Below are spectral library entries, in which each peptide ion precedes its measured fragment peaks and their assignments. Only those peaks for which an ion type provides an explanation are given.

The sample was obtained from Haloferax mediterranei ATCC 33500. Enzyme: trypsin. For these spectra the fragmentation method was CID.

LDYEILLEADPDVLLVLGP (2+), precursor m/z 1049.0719
72.082 100 imm. V
86.096 100 imm. L/I
116.068 39 y_1
286.177 45 y_3
385.246 13 y_4
392.174 12 b_3
521.215 24 b_4
616.282 12 b_5-H2O
634.309 18 b_5
637.386 17 int(PDVLLV)
747.392 56 b_6
807.496 16 y_8-H2O
860.465 31 b_7
989.506 22 b_8
1060.544 17 b_9
Confidence: 0.99